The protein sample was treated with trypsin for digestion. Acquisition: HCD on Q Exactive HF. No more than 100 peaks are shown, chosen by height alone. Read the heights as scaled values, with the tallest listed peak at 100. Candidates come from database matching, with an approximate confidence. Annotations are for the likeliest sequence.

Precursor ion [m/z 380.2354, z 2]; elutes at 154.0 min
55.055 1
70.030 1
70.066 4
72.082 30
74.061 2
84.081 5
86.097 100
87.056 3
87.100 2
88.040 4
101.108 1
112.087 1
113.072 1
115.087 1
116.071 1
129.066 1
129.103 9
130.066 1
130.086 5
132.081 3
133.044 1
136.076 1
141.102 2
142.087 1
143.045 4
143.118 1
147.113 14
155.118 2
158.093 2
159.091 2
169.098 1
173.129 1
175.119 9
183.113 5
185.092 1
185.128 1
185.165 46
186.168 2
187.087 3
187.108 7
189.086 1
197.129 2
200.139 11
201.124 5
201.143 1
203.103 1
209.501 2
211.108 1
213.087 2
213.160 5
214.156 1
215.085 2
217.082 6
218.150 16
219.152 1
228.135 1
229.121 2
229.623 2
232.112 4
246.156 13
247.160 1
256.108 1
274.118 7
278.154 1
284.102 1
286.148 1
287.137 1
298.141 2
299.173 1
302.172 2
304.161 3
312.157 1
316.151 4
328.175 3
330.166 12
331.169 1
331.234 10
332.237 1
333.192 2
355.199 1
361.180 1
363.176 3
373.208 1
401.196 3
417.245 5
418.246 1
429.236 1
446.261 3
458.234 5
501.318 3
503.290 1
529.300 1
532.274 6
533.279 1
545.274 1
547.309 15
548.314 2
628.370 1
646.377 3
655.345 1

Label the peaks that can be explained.
mz,ion
147.11,y(1) +K
218.15,y(2) +A
331.23,y(3) +L
446.26,y(4) +D
547.31,y(5) +T
646.38,y(6) +V
213.16,b(2) +LV
429.24,b(4) +TD
129.10,y(1)-H2O
130.09,y(1)-NH3
200.14,y(2)-H2O
201.12,y(2)-NH3
529.30,y(5)-H2O
628.37,y(6)-H2O
185.17,a(2)
185.13,int LA
189.09,int TD-CO
217.08,int TD
298.14,int VTD-H2O
312.16,int TDL-H2O
316.15,int VTD
330.17,int TDL
72.08,imm V
74.06,imm T
84.08,imm K-NH3
86.10,imm L/I
88.04,imm D
101.11,imm K
87.10,imm L/I isotope
186.17,a(2) isotope
201.14,y(2)-H2O isotope
219.15,y(2) isotope
331.17,int TDL isotope
332.24,y(3) isotope
548.31,y(5) isotope

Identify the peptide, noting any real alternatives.
LVTDLAK (prob. 99%)

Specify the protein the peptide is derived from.
Albumin (ALB, P49064), residues 258 to 264.

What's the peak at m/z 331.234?
That peak, m/z 331.234, is y(3): the last 3 residues (LAK), charge 1+.